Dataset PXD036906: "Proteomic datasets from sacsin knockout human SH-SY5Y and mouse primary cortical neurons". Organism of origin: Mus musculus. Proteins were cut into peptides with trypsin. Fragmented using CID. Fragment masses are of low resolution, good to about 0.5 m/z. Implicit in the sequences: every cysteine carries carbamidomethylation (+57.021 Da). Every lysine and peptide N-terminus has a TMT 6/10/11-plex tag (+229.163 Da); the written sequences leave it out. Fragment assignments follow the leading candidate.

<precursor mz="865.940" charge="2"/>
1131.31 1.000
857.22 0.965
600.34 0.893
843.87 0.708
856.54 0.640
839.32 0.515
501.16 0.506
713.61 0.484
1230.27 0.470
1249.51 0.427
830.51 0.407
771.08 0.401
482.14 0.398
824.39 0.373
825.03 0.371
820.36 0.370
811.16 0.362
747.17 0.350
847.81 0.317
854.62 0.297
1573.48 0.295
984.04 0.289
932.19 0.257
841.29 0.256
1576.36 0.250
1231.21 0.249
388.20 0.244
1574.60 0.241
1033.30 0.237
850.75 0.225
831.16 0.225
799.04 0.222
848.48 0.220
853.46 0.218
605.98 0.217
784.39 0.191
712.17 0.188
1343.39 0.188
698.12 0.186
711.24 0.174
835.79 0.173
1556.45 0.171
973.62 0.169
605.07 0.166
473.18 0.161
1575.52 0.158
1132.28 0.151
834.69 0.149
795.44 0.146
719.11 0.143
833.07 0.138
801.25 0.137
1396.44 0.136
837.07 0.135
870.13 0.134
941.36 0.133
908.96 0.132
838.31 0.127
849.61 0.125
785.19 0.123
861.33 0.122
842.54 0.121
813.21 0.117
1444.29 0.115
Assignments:
482.14,y3 +FCR
698.12,y5 +SE
799.04,y6 +T
870.13,y7 +A
984.04,y8 +N
1131.31,y9 +F
1230.27,y10 +V
1343.39,y11 +I
1444.29,y12 +T
388.20,b2 +GT
501.16,b3 +I
600.34,b4 +V
747.17,b5 +F
861.33,b6 +N
932.19,b7 +A
1033.30,b8 +T
1249.51,b10 +SE
1396.44,b11 +F
1556.45,b12 +C
473.18,a3
857.22,p-H2O^2
1132.28,y9 13C
1231.21,y10 13C
Peptide: GTIVFNATSEFCR, high, 99%
Elemental formula: C73[13C]4H120N19[15N]O23S; Monoisotopic mass: 1729.8660 Da; Backbone bonds with an ion: 11 of 12; Protein: U4/U6.U5 tri-snRNP-associated protein 1 (Sart1, Q9Z315); Species: Mus musculus; Neutral mass: 1729.865 Da; Order taken from the database: S9-E10